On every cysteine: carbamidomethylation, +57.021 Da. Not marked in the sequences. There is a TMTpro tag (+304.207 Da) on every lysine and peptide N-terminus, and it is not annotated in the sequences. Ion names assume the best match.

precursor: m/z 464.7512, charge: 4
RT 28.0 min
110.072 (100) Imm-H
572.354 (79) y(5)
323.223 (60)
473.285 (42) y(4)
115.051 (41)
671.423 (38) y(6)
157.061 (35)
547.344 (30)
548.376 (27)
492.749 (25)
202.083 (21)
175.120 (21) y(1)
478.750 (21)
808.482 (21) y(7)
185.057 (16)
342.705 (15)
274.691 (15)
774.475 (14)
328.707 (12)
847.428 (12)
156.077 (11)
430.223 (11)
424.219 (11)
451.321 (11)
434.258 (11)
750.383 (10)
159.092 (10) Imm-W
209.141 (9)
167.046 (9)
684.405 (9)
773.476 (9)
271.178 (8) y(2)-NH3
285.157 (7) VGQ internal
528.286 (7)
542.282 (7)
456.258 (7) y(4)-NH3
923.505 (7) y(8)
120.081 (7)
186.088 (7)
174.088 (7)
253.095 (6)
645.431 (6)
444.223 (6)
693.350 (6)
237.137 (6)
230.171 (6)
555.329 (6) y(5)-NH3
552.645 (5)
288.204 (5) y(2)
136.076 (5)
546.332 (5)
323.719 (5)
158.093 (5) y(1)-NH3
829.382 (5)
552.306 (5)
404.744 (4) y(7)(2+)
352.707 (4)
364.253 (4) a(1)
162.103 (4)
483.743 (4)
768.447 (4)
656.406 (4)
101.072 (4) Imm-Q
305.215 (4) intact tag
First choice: SNPGSWDHVVGQIR [0.99]
Modifications: only the fixed ones
Molecular formula: C75[13C]7H127N23[15N]2O24
Calculated mass: 1854.9661 Da
Mass error: +5.1 ppm
Backbone bonds with an ion: 7 of 13

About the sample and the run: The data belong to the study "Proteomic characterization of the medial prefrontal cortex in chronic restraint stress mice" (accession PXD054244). organism=Mus musculus. Experimental condition: material: medial prefrontal cortex. Proteins were proteolysed with trypsin. These spectra were measured on Orbitrap Fusion Lumos.